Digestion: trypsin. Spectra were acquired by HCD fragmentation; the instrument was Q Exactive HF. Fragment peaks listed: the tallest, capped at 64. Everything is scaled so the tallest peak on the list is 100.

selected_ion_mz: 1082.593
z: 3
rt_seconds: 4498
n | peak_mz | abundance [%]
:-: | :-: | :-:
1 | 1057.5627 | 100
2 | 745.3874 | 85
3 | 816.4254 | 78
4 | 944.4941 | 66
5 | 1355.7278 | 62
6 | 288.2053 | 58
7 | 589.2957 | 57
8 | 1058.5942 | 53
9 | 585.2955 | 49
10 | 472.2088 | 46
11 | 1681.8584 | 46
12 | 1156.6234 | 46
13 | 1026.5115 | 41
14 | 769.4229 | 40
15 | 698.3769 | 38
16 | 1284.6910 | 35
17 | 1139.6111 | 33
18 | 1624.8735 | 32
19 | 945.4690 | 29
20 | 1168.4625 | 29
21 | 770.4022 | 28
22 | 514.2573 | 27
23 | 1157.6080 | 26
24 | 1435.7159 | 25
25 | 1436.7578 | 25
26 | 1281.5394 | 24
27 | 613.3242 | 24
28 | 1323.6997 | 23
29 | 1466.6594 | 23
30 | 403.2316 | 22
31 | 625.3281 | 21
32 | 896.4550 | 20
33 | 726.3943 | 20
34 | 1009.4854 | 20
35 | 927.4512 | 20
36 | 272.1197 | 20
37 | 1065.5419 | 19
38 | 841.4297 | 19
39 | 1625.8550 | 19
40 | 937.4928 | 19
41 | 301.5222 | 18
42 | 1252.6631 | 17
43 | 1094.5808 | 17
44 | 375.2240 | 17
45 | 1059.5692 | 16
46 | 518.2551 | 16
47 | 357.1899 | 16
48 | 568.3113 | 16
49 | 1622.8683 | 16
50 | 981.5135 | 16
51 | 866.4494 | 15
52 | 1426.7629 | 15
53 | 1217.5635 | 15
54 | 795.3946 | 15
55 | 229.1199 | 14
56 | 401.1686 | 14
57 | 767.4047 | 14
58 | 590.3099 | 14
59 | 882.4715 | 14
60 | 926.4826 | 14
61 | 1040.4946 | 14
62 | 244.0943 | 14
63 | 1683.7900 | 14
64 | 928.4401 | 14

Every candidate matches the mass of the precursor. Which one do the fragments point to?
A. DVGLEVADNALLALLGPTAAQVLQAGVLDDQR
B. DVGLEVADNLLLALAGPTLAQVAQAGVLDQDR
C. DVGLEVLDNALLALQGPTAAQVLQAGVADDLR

Answer: C

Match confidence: 99%
Labelled peaks:
internal EV: 229.1199
b3: 272.1197
y2: 288.2053
internal VADD: 401.1686
y3: 403.2316
b5: 514.2573
y4: 518.2551
internal PTAAQV: 568.3113
y5: 589.2957
b6: 613.3242
b7: 726.3943
y7: 745.3874
y8: 816.4254
b8: 841.4297
y18-H2O(2+): 896.4550
y9-H2O: 926.4826
y9-NH3: 927.4512
y9: 944.4941
b10-NH3: 1009.4854
b10: 1026.5115
y10: 1057.5627
b11: 1139.6111
y11: 1156.6234
b12: 1252.6631
y12: 1284.6910
b13: 1323.6997
y13: 1355.7278
y14: 1426.7629
y16: 1624.8735
y17: 1681.8584